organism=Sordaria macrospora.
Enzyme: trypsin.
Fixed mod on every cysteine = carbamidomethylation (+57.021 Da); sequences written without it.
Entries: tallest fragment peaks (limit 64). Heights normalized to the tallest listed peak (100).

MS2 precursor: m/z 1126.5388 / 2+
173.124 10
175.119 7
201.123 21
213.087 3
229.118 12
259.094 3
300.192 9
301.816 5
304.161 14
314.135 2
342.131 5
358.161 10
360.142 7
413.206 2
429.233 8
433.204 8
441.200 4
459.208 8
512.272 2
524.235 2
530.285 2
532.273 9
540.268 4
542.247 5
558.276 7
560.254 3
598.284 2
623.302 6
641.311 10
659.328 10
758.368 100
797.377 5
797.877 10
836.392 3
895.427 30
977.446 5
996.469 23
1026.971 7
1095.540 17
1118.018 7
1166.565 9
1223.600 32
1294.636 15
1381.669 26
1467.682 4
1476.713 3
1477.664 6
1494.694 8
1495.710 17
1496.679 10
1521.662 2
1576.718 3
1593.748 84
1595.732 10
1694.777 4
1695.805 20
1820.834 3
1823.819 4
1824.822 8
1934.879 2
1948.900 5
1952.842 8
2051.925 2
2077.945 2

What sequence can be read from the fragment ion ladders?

Precursor m/z = 1126.5388, charge = 2+, neutral mass = 2251.063 Da.

y series, C-terminal end first, starting from the mass of water plus a proton (19.018):
y1 175.119: +156.101 = R
y2 304.161: +129.042 = E
y3 433.204: +129.043 = E
y4 532.273: +99.069 = V
y6 758.368: +226.095 = a mass that would fit E + P
y7 895.427: +137.059 = H
y8 996.469: +101.042 = T
y9 1095.540: +99.071 = V
y10 1166.565: +71.025 = A
y11 1223.600: +57.035 = G
y12 1294.636: +71.036 = A
y13 1381.669: +87.033 = S
y14 1496.679: +115.010 = D
y15 1593.748: +97.069 = P
y16 1694.777: +101.029 = T
y17 1823.819: +129.042 = E
y19 2051.925: +228.106 = a mass that would fit D + L/I, or E + V, or M + P
Interval from the last y ion to the full peptide (MH+): 200.15 = an unread stretch

b ladder from the N-terminus, baseline proton = 1.007:
b2 201.123: +200.116 = a mass that would fit L/I + S, or T + V
b3 300.192: +99.069 = V
b4 429.233: +129.041 = E
b5 558.276: +129.043 = E
b6 659.328: +101.052 = T
b 1494.694: +835.366 = an unread stretch
b 1948.900: +454.206 = an unread stretch
b 2077.945: +129.045 = E
Gap from the last b ion to MH+ - H2O: 156.11 = R

Putting the steps together: {200.116}VEETPDSAGAVTH{226.095}VEER. This is not a full sequence.

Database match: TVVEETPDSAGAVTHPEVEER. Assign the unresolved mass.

The gap of 200.116 is TV, calculated 200.116.
The gap of 226.095 is PE, calculated 226.095.
Total: 2251.060 Da calculated, 2251.063 Da from the precursor.

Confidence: 99%
Interpreted peaks:
175.12	y1
304.16	y2
433.20	y3
532.27	y4
758.37	y6
895.43	y7
996.47	y8
1095.54	y9
1166.57	y10
1223.60	y11
1294.64	y12
1381.67	y13
1496.68	y14
1593.75	y15
797.38	y15++
1694.78	y16
1823.82	y17
2051.93	y19
201.12	b2
300.19	b3
429.23	b4
558.28	b5
659.33	b6
1494.69	b15
1948.90	b19
2077.95	b20
1576.72	y15-NH3
1934.88	y18-H2O
540.27	b5-H2O
641.31	b6-H2O
1476.71	b15-H2O
530.29	a5
1118.02	p-NH3++
213.09	int(PD)
229.12	int(VE)
259.09	int(EE)
314.14	int(TPD)
342.13	int(EET-H2O)
358.16	int(VEE)
360.14	int(EET)
459.21	int(VEET)
1824.82	y17 M+1